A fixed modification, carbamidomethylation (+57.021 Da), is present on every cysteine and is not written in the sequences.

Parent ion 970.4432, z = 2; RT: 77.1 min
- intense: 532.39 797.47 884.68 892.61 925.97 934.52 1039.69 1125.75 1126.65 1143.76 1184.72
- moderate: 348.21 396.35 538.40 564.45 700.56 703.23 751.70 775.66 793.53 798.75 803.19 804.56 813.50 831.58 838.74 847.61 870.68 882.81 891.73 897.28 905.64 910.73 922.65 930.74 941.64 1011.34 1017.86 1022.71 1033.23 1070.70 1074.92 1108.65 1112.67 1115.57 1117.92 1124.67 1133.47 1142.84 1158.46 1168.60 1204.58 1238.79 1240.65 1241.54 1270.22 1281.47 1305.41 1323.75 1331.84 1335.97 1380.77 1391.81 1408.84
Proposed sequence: ISCTFFNWSPPAPQCK
Est. probability: 0.90
Chemical formula: C88H126N22O24S2
Precursor error: -2.0 ppm
Bonds covered: 7 of 15
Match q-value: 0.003
Annotated peaks: y4 at 532.39, y6 at 700.56, y7 at 797.47, b7 or y14 2+ at 870.68, y8 at 884.68, b8-NH3 at 1039.69, y9 at 1070.70, b9-H2O at 1125.75, b9-NH3 at 1126.65, b9 at 1143.76, y10 at 1184.72, b10 at 1240.65, b10 iso1 at 1241.54, y11 at 1331.84, b12-NH3 at 1391.81, b12 at 1408.84

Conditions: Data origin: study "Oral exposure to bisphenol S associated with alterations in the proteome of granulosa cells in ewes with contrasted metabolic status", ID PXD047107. The analysed material came from Ovis aries. Sample details: strain: Ile-de-France; material: granulosa cells from preovulatory follicles; fraction: gel band 3. Enzyme: trypsin. Analysis was carried out on LTQ Orbitrap Velos. Fragment tolerance: 0.5 m/z.